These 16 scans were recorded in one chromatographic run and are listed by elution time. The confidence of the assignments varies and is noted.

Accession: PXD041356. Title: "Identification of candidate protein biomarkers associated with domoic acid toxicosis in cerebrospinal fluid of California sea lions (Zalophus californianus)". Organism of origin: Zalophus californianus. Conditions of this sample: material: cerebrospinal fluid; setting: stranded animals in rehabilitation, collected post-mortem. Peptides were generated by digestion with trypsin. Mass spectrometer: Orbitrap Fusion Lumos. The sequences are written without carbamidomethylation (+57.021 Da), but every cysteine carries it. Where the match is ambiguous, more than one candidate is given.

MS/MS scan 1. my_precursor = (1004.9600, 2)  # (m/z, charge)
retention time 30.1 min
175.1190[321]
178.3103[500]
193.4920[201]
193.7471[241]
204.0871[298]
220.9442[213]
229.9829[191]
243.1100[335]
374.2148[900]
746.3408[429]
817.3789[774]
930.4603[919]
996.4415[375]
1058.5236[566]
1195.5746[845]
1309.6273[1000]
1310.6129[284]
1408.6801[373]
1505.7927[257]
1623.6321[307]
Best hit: DENQNVNHQLAQEDAQR
ID confidence: very strong
Chemical formula: C79H125N29O33 | Mass error: +3.0 ppm | Share of listed intensity explained: 73% | Measured neutral mass: 2007.905 Da
Interpreted peaks: y1 175.1190, y3 374.2148, y6 746.3408, y7 817.3789, y8 930.4603, y9 1058.5236, y10 1195.5746, y11 1309.6273, y12 1408.6801, parent-NH3^2+ 996.4415, int. NQ 243.1100

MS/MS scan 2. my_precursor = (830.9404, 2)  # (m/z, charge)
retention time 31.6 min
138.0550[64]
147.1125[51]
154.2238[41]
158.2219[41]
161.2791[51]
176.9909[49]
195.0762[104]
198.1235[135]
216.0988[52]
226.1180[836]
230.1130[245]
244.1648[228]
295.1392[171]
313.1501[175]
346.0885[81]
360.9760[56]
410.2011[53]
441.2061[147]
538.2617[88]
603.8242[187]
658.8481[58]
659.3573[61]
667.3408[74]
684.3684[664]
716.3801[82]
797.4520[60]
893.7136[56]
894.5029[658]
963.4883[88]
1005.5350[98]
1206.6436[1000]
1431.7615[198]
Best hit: TQPQPSQPLPQSQPK
ID confidence: very strong
Chemical formula: C72H117N21O24 | Mass error: +4.9 ppm | Share of listed intensity explained: 88% | Measured neutral mass: 1659.866 Da
Interpreted peaks: y1 147.1125, y2 244.1648, y6 684.3684, y7 797.4520, y8 894.5029, y11 1206.6436, y11^2+ 603.8242, y13 1431.7615, y13^2+ 716.3801, b2 230.1130, y6-NH3 667.3408, y9-NH3 1005.5350, y12-H2O^2+ 658.8481, int. QP-CO 198.1235, int. SQ 216.0988, int. QP 226.1180, int. QPS-H2O 295.1392, int. QPS 313.1501, int. PQPS 410.2011, int. QPSQ 441.2061, int. PQPSQ 538.2617

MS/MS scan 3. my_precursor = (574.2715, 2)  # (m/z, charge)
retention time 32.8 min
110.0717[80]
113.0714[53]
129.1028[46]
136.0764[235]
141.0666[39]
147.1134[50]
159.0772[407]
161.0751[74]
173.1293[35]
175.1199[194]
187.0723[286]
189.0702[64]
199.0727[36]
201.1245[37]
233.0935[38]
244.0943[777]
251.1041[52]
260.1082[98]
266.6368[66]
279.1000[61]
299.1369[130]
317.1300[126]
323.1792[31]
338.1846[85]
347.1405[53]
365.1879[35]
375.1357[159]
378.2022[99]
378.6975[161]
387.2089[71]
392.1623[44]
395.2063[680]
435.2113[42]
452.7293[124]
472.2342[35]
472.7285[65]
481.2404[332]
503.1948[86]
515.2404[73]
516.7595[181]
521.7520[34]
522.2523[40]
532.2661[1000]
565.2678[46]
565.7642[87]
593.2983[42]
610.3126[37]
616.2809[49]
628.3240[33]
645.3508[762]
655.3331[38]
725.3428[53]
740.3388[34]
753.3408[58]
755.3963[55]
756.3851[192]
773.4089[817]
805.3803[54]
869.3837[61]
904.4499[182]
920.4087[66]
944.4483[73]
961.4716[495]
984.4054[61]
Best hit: DAGMQLHGYR
ID confidence: very strong
Chemical formula: C48H74N16O15S | Mass error: +3.8 ppm | Share of listed intensity explained: 85% | Measured neutral mass: 1146.528 Da
Interpreted peaks: y1 175.1199, y2 338.1846, y3 395.2063, y4 532.2661, y5 645.3508, y5^2+ 323.1792, y6 773.4089, y6^2+ 387.2089, y7 904.4499, y7^2+ 452.7293, y8 961.4716, y8^2+ 481.2404, y9^2+ 516.7595, b2 187.0723, b3 244.0943, b4 375.1357, b5 503.1948, b6 616.2809, b7 753.3408, y4-NH3 515.2404, y5-NH3 628.3240, y6-NH3 756.3851, y6-NH3^2+ 378.6975, y8-NH3 944.4483, y8-NH3^2+ 472.7285, a2 159.0772, a4 347.1405, a7 725.3428, parent-H2O^2+ 565.2678, parent-NH3^2+ 565.7642, int. GM-CO 161.0751, int. GM 189.0702, int. MQ 260.1082, int. GMQ 317.1300, H immonium 110.0717, Y immonium 136.0764
Another precursor seems to contribute: YDEM[+15.9949]VESMK/2 at m/z 574.24, with y1 147.1134, b2 279.1000, y3 365.1879, y5 593.2983, y6 740.3388, y7 869.3837, y8 984.4054

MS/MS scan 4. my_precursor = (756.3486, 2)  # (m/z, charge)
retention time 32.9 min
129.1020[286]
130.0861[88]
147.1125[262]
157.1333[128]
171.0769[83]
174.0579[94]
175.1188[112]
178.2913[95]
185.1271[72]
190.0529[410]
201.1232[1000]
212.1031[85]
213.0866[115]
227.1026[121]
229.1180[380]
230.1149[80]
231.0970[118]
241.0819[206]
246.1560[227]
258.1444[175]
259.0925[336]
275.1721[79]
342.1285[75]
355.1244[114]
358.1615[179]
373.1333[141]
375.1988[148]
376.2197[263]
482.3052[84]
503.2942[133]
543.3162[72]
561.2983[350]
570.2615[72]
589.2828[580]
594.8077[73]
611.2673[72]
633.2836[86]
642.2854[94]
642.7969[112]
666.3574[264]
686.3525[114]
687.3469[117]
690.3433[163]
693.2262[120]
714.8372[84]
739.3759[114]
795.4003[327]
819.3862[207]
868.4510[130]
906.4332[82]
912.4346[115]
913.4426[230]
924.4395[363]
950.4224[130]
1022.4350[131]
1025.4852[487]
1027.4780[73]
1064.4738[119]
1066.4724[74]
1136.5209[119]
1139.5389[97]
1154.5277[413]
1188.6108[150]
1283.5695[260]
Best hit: DLEETEEYKEAR
ID confidence: very strong
Chemical formula: C63H98N16O27 | Mass error: +2.6 ppm | Share of listed intensity explained: 40% | Measured neutral mass: 1510.683 Da
Interpreted peaks: y1 175.1188, y2 246.1560, y3 375.1988, y4 503.2942, y5 666.3574, y6 795.4003, y7 924.4395, y8 1025.4852, y9 1154.5277, y10 1283.5695, y10^2+ 642.2854, b2 229.1180, b3 358.1615, y7-H2O 906.4332, y9-H2O 1136.5209, y10-H2O^2+ 633.2836, a2 201.1232

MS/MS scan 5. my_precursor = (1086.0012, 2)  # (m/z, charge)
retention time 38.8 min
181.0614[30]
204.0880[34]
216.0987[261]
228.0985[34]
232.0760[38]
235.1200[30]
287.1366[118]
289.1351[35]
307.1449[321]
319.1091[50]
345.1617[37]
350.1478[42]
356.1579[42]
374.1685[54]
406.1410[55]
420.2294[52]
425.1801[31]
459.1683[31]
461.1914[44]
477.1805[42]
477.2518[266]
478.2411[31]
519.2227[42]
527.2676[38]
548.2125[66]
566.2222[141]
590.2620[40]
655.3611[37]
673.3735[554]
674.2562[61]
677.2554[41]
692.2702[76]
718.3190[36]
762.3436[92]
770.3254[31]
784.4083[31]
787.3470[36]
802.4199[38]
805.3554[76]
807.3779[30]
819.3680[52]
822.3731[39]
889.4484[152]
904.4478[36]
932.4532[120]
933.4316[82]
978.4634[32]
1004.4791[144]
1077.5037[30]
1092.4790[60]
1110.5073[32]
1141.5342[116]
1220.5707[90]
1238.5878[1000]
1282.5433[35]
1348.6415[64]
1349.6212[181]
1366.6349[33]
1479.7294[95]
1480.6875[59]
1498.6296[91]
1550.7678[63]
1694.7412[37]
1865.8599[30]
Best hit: SQASSCALQPHDSEPVGLCK
ID confidence: very strong
Chemical formula: C88H143N27O33S2 | Mass error: +4.4 ppm | Share of listed intensity explained: 78% | Measured neutral mass: 2169.988 Da
Interpreted peaks: y2 307.1449, y3 420.2294, y4 477.2518, y6 673.3735, y7 802.4199, y8 889.4484, y9 1004.4791, y10 1141.5342, y11 1238.5878, y13 1479.7294, y14 1550.7678, y18^2+ 978.4634, b2 216.0987, b3 287.1366, b4 374.1685, b7 692.2702, b8 805.3554, b12 1282.5433, b14 1498.6296, b16 1694.7412, y2-H2O 289.1351, y7-H2O 784.4083, y11-H2O 1220.5707, y12-H2O 1348.6415, y12-NH3 1349.6212, b4-H2O 356.1579, b7-H2O 674.2562, b8-H2O 787.3470, int. CA 232.0760, int. PH 235.1200, int. SCA 319.1091, int. CAL 345.1617, int. PHD 350.1478, int. ASSC 406.1410, int. PVGLC 527.2676, int. PHDSE 566.2222

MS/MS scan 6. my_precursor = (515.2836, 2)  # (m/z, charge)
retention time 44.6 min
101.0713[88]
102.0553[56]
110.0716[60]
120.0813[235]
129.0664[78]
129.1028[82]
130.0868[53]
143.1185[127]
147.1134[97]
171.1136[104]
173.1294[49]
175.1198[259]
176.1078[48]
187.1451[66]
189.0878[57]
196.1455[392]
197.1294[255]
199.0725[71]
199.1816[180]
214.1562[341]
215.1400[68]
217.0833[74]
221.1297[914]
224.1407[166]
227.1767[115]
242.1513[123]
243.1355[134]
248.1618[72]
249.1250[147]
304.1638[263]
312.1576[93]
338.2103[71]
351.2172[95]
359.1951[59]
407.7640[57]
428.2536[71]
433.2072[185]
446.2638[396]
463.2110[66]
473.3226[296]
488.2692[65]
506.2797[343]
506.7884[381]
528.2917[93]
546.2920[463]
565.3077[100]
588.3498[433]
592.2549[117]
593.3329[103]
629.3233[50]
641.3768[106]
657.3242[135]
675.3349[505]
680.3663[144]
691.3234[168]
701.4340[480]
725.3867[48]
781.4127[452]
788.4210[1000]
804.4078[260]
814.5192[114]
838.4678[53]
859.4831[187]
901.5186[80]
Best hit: QILELEER
ID confidence: very strong
Chemical formula: C44H76N12O16 | Mass error: +2.4 ppm | Share of listed intensity explained: 33% | Measured neutral mass: 1028.553 Da
Interpreted peaks: y1 175.1198, y2 304.1638, y3 433.2072, y4 546.2920, y5 675.3349, y6 788.4210, b2 242.1513, y5-H2O 657.3242, b2-H2O 224.1407, b3-NH3 338.2103, a1 101.0713, a2 214.1562, parent-H2O^2+ 506.2797, E immonium 102.0553
Another precursor seems to contribute: TFTSFPTTK/2 at m/z 515.27, with y1 147.1134, y2 248.1618, b2 249.1250, y4 446.2638, y5 593.3329, y6 680.3663, y7 781.4127

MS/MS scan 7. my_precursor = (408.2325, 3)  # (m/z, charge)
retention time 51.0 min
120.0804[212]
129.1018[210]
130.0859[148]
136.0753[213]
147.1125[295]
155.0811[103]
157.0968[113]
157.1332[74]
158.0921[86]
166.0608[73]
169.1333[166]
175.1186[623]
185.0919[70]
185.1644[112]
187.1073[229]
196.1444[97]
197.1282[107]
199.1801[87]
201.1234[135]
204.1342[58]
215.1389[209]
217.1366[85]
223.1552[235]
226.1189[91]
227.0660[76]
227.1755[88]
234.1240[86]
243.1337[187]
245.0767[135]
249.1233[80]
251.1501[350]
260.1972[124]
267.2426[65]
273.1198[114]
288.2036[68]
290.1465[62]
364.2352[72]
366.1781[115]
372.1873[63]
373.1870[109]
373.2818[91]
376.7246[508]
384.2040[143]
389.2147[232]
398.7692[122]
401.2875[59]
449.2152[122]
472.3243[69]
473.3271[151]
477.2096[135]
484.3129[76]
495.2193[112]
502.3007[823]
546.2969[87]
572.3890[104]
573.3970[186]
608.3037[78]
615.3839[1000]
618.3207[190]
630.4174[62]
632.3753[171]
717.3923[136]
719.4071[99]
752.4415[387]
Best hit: IEDIHLLVDR
ID confidence: very strong
Chemical formula: C54H91N15O17 | Mass error: +3.2 ppm | Share of listed intensity explained: 53% | Measured neutral mass: 1221.676 Da
Interpreted peaks: y1 175.1186, y2 290.1465, y3 389.2147, y4 502.3007, y5 615.3839, y6 752.4415, y6^2+ 376.7246, b2 243.1337, b5 608.3037, y1-NH3 158.0921, y2-NH3 273.1198, y3-NH3 372.1873, y9-H2O^2+ 546.2969, a2 215.1389, int. LL-CO 199.1801, int. IH-CO 223.1552, int. ED-H2O 227.0660, int. LL 227.1755, int. ED 245.0767, int. IH 251.1501, int. IHL 364.2352, int. DIH 366.1781, int. EDIH 495.2193

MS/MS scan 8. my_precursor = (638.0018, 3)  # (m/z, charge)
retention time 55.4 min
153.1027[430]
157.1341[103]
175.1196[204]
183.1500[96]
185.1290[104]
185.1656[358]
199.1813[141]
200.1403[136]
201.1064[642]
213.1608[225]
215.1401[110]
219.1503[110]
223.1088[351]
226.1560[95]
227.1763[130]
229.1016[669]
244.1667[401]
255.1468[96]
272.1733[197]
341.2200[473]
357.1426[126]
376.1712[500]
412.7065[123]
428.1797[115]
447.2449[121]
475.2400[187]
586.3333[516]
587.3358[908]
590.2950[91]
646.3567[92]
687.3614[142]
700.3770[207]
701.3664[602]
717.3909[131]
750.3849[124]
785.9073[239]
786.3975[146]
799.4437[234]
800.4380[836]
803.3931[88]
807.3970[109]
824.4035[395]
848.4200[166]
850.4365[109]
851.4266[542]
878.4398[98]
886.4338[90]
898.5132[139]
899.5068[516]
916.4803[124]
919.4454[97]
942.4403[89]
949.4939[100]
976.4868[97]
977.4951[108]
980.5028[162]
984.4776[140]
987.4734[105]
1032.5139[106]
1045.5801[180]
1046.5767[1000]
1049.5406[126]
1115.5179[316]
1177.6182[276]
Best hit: KVADALTTAVAHM[+15.9949]DDLPK
ID confidence: weak
Measured neutral mass: 1910.984 Da
Interpreted peaks: y2 244.1667, y8 942.4403, y15^2+ 807.3970, b8 800.4380, y2-H2O 226.1560, y8-CH4SO 878.4398
Another precursor seems to contribute: PMFVVNTNVPR/2 at m/z 637.34, with y1 175.1196, b2 229.1016, y2 272.1733, b3 376.1712, b4 475.2400, y5 586.3333, y6 700.3770, y7 799.4437, y8 898.5132, y9 1045.5801

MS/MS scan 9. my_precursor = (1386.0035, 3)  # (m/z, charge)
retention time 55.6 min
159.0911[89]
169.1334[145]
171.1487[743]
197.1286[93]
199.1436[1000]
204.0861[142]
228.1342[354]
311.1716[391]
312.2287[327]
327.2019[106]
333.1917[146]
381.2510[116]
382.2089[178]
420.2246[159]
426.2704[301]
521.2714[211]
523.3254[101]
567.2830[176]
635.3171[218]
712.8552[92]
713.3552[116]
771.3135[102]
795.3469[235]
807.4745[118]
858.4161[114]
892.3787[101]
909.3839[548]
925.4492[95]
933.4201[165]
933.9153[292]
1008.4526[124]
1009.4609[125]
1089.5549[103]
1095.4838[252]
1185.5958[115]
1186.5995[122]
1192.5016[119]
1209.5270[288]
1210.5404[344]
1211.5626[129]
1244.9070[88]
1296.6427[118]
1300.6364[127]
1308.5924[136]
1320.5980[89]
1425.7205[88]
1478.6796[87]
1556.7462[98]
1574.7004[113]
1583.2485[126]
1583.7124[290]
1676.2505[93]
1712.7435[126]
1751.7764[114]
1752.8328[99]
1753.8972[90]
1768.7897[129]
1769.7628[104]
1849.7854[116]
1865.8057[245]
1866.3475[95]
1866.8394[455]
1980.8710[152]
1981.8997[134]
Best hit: VVLNPVNAGQPLHASSHQLVDNPGCNEVNSVNCNTSWK
ID confidence: strong
Chemical formula: C175H275N55O59S2 | Mass error: +5.7 ppm | Share of listed intensity explained: 61% | Measured neutral mass: 4154.989 Da
Interpreted peaks: y2 333.1917, y3 420.2246, y4 521.2714, y5 635.3171, y6 795.3469, y7 909.3839, y8 1008.4526, y9 1095.4838, y10 1209.5270, y11 1308.5924, y16 1865.8057, b2 199.1436, b3 312.2287, b4 426.2704, b5 523.3254, b8 807.4745, y10-NH3 1192.5016, b23-H2O^2+ 1185.5958, b33-NH3^2+ 1752.8328, a2 171.1487, int. PV-CO 169.1334, int. PV 197.1286, int. LN 228.1342, int. NPV 311.1716, int. VLN 327.2019, int. PVNA 382.2089, W immonium 159.0911, y8 iso1 1009.4609, y10 iso1 1210.5404

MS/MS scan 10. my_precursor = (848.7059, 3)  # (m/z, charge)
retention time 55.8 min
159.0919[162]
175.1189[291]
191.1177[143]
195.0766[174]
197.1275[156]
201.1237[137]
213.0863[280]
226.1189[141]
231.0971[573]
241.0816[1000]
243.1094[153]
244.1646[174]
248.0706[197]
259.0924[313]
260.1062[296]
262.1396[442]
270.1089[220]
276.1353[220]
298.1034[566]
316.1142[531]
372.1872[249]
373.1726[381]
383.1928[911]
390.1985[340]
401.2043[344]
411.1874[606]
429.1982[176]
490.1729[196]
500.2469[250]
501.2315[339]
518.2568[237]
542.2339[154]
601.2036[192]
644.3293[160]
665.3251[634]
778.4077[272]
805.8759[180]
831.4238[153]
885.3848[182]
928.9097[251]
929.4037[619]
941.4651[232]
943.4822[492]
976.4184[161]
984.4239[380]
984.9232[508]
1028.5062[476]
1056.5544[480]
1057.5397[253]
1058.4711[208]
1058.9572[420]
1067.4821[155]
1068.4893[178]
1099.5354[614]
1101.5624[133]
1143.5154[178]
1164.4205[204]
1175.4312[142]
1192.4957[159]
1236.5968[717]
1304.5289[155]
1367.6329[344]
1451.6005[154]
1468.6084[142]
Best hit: EEGLMQSCNQMHASYLFQQDK
ID confidence: very strong
Chemical formula: C106H162N30O37S3 | Mass error: +3.1 ppm | Share of listed intensity explained: 62% | Measured neutral mass: 2543.096 Da
Interpreted peaks: y2 262.1396, y3 390.1985, y4 518.2568, y5 665.3251, y6 778.4077, y7 941.4651, y8 1028.5062, y9 1099.5354, y10 1236.5968, y11 1367.6329, y14^2+ 885.3848, y15^2+ 928.9097, y19^2+ 1143.5154, b2 259.0924, b3 316.1142, b4 429.1982, y3-H2O 372.1872, y3-NH3 373.1726, y4-H2O 500.2469, y4-NH3 501.2315, y16-NH3^2+ 984.4239, b2-H2O 241.0816, b3-H2O 298.1034, b4-H2O 411.1874, b5-H2O 542.2339, a2 231.0971, a4 401.2043, int. NQ 243.1094, int. SC 248.0706, int. MQ 260.1062, int. FQ 276.1353, int. QSCN 490.1729, y16-NH3^2+ iso1 984.9232

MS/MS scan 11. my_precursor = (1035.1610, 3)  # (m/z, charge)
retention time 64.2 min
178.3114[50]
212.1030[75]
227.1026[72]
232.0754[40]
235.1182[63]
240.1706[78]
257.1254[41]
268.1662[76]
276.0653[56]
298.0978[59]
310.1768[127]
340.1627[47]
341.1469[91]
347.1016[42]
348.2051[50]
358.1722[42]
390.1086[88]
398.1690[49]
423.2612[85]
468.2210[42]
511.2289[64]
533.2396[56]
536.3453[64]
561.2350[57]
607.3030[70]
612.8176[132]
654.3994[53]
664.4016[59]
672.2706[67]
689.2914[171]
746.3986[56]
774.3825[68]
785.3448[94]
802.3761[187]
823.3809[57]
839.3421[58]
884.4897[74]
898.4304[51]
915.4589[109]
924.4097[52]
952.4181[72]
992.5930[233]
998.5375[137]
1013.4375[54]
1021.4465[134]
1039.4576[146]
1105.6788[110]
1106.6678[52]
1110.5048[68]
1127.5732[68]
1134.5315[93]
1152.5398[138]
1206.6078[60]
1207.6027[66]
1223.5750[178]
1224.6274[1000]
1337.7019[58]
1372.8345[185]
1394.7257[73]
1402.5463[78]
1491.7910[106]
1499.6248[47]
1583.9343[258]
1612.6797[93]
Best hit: LPHCVSEESLACDNPGLPENGYQILYK
ID confidence: very strong
Chemical formula: C135H207N35O45S2 | Mass error: +6.0 ppm | Share of listed intensity explained: 67% | Measured neutral mass: 3102.461 Da
Interpreted peaks: y2 310.1768, y3 423.2612, y4 536.3453, y5 664.4016, y7 884.4897, y8 998.5375, y9 1127.5732, y10 1224.6274, y10^2+ 612.8176, y11 1337.7019, y12 1394.7257, y13 1491.7910, y13^2+ 746.3986, b3 348.2051, b5 607.3030, b7 823.3809, b8 952.4181, b9 1039.4576, b10 1152.5398, b11 1223.5750, b14 1612.6797, b20^2+ 1110.5048, y10-H2O 1206.6078, y10-NH3 1207.6027, b9-H2O 1021.4465, b9-H2O^2+ 511.2289, b10-H2O 1134.5315, int. NP 212.1030, int. PE 227.1026, int. AC 232.0754, int. PH 235.1182, int. PGL 268.1662, int. CD 276.0653, int. HC 298.0978, int. PEN 341.1469, int. ACD 347.1016, int. CDN 390.1086, int. PENG 398.1690, int. PENGY 561.2350, int. PENGYQ 689.2914

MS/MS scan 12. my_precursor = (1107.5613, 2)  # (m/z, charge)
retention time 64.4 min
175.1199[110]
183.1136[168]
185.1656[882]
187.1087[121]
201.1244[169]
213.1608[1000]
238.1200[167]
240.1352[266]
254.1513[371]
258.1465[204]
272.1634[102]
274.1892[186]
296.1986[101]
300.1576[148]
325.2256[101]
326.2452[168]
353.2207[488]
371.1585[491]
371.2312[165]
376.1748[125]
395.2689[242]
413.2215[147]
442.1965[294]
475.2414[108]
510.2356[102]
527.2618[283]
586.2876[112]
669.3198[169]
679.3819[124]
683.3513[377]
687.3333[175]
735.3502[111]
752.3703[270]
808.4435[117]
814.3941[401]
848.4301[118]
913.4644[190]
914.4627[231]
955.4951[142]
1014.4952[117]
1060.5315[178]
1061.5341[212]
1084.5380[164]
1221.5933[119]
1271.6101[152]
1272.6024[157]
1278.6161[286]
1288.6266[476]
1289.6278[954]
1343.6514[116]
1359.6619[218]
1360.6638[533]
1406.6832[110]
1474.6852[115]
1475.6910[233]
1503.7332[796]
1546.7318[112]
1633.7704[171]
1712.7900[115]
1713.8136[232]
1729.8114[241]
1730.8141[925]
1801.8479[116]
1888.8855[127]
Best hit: SVLSGGPLPQGHEFELYEVR
ID confidence: strong
Chemical formula: C100H152N26O31 | Mass error: -1.6 ppm | Share of listed intensity explained: 17% | Measured neutral mass: 2213.108 Da
Interpreted peaks: y1 175.1199, y2 274.1892, y5 679.3819, y7 955.4951, y8 1084.5380, y9 1221.5933, y10 1278.6161, y11 1406.6832, y12 1503.7332, y12^2+ 752.3703, y16^2+ 914.4627, b2 187.1087, y14-H2O^2+ 848.4301

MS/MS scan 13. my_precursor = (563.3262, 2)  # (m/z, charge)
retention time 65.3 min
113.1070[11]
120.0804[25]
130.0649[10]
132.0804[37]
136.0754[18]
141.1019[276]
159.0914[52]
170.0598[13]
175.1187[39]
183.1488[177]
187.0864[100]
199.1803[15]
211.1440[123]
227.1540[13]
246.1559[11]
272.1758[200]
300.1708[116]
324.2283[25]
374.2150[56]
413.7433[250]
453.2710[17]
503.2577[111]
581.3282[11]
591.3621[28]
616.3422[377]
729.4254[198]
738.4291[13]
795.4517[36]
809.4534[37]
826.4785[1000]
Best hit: LWPLLEQAR
ID confidence: very strong
Chemical formula: C53H84N14O13 | Mass error: +3.2 ppm | Share of listed intensity explained: 82% | Measured neutral mass: 1124.638 Da
Interpreted peaks: y1 175.1187, y2 246.1559, y3 374.2150, y4 503.2577, y5 616.3422, y6 729.4254, y7 826.4785, y7^2+ 413.7433, b2 300.1708, y7-NH3 809.4534, a2 272.1758, int. PL-CO 183.1488, int. PL 211.1440, int. PLL 324.2283, int. PLLE 453.2710, int. PLLEQ 581.3282, W immonium 159.0914

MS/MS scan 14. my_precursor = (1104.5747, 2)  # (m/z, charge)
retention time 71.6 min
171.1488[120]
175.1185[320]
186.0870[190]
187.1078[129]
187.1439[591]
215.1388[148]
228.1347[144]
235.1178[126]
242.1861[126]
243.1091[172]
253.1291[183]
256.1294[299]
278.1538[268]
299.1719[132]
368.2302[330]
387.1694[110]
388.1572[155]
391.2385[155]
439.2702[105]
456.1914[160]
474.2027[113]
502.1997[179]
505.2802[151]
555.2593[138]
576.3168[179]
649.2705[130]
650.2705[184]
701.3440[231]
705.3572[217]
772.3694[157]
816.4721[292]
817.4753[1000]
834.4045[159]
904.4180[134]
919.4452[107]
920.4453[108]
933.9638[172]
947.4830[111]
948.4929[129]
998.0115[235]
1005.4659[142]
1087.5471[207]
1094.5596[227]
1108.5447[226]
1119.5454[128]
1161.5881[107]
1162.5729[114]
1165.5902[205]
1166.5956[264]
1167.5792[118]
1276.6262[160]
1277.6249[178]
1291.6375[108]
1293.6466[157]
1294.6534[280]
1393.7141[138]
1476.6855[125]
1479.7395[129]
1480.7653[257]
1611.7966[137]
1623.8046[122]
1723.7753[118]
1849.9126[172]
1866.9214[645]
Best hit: TLKPGTMSVQAFLEEANLMK
ID confidence: very strong
Chemical formula: C97H162N24O30S2 | Mass error: +0.8 ppm | Share of listed intensity explained: 33% | Measured neutral mass: 2207.135 Da
Interpreted peaks: y2 278.1538, y3 391.2385, y4 505.2802, y5 576.3168, y6 705.3572, y7 834.4045, y8 947.4830, y9 1094.5596, y10 1165.5902, y11 1293.6466, y13 1479.7395, b2 215.1388, y11-NH3 1276.6262, a2 187.1439, int. PGT 256.1294, int. VQA 299.1719, int. PGTM 387.1694, int. PGTMS 474.2027, y8 iso1 948.4929, y10 iso1 1166.5956, y11-NH3 iso1 1277.6249

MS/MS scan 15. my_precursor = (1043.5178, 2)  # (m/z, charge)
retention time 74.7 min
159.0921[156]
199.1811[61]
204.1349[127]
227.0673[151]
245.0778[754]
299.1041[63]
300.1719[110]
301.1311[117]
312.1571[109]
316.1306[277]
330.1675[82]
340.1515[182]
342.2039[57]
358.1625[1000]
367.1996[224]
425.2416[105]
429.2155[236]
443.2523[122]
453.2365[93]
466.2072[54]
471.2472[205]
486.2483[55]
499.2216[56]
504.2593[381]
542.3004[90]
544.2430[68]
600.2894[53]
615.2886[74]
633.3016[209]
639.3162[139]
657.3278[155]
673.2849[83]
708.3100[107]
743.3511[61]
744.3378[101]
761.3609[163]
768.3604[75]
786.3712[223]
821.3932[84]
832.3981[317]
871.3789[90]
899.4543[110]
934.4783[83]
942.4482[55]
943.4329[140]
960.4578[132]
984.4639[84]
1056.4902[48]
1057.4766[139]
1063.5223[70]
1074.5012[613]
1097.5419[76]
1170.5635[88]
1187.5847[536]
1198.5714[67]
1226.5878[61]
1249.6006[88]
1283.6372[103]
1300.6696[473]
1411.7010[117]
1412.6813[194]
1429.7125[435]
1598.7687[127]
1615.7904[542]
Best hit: EDLIWELLNQAQEHYGK
ID confidence: very strong
Chemical formula: C94H140N24O30 | Mass error: +2.1 ppm | Share of listed intensity explained: 87% | Measured neutral mass: 2085.021 Da
Interpreted peaks: y2 204.1349, y3 367.1996, y4 504.2593, y5 633.3016, y6 761.3609, y7 832.3981, y8 960.4578, y9 1074.5012, y10 1187.5847, y11 1300.6696, y12 1429.7125, y13 1615.7904, b2 245.0778, b3 358.1625, b4 471.2472, b5 657.3278, b6 786.3712, b7 899.4543, y4-H2O 486.2483, y5-H2O 615.2886, y6-H2O 743.3511, y6-NH3 744.3378, y8-H2O 942.4482, y8-NH3 943.4329, y9-H2O 1056.4902, y9-NH3 1057.4766, y10-NH3 1170.5635, y11-NH3 1283.6372, y12-H2O 1411.7010, y12-NH3 1412.6813, y13-NH3 1598.7687, b2-H2O 227.0673, b3-H2O 340.1515, b4-H2O 453.2365, b5-H2O 639.3162, b6-H2O 768.3604, a3 330.1675, a4 443.2523, int. IW 300.1719, int. HY 301.1311, int. WE 316.1306, int. DLI 342.2039, int. IWE 429.2155, int. AQEH 466.2072, int. LIWE 542.3004, W immonium 159.0921

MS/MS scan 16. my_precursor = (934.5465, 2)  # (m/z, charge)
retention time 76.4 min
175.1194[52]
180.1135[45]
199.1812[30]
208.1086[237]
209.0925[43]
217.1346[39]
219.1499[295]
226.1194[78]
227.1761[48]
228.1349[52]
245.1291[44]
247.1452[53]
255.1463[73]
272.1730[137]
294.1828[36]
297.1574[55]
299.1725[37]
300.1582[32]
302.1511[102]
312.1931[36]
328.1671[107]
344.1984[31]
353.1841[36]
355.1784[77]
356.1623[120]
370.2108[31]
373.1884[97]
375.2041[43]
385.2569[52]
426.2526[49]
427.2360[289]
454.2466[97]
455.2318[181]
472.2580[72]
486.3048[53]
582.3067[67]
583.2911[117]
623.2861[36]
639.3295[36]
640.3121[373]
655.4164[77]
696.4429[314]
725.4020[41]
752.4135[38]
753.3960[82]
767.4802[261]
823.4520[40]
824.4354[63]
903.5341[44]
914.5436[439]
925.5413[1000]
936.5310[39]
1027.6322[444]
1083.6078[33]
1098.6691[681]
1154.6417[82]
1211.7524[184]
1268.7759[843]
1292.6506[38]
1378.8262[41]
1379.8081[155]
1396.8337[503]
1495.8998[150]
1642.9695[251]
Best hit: QPFVQGLALFAPITLPR
ID confidence: very strong
Chemical formula: C90H142N22O21 | Mass error: +3.5 ppm | Share of listed intensity explained: 89% | Measured neutral mass: 1867.078 Da
Interpreted peaks: y1 175.1194, y2 272.1730, y3 385.2569, y4 486.3048, y6 696.4429, y7 767.4802, y8 914.5436, y9 1027.6322, y10 1098.6691, y11 1211.7524, y12 1268.7759, y13 1396.8337, y14 1495.8998, y15 1642.9695, b2 226.1194, b3 373.1884, b4 472.2580, y2-NH3 255.1463, y13-H2O 1378.8262, y13-NH3 1379.8081, b2-H2O 208.1086, b2-NH3 209.0925, b3-H2O 355.1784, b3-NH3 356.1623, b4-H2O 454.2466, b4-NH3 455.2318, b5-H2O 582.3067, b5-NH3 583.2911, b6-H2O 639.3295, b6-NH3 640.3121, b7-H2O 752.4135, b7-NH3 753.3960, b8-H2O 823.4520, b8-NH3 824.4354, b9-H2O 936.5310, b10-H2O 1083.6078, b11-H2O 1154.6417, parent-H2O^2+ 925.5413, int. PF-CO 217.1346, int. FV-CO 219.1499, int. VQ 228.1349, int. PF 245.1291, int. FV 247.1452, int. PIT-H2O 294.1828, int. QGL 299.1725, int. PIT 312.1931, int. PFV 344.1984, int. QGLA 370.2108, int. FVQ 375.2041